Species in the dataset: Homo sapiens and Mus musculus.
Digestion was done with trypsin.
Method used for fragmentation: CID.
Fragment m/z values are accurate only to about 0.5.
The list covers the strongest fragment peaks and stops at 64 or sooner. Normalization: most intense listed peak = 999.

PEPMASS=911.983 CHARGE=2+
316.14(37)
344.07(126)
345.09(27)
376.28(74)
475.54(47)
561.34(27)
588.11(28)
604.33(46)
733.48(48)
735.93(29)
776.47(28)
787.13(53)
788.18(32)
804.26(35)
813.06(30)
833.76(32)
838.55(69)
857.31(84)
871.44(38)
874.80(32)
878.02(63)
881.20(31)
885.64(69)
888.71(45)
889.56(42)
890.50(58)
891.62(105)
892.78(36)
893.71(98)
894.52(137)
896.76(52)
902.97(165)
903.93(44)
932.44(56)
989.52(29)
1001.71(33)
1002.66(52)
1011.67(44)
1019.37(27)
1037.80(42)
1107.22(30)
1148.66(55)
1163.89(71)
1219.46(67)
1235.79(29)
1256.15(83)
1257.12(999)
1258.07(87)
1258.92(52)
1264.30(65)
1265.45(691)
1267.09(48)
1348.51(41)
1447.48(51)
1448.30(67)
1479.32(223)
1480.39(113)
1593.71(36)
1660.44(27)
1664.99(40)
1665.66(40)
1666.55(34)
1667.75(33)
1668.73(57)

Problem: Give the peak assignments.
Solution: 316.14 a1; 344.07 b1; 376.28 y1; 588.11 b3; 604.33 y3; 733.48 y4; 776.47 a5; 804.26 b5; 891.62 y6; 892.78 y6 isotope; 902.97 prec-H2O++; 932.44 b6; 989.52 b7; 1148.66 y8; 1219.46 b9; 1235.79 y9; 1348.51 b10; 1447.48 b11

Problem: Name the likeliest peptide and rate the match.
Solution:
* [TMT6plex]-NPFSEQGTEEVK[TMT6plex] (99%)

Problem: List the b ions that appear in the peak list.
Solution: b1, b3, b5, b6, b7, b9, b10 and b11.

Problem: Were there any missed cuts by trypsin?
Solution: Zero missed sites.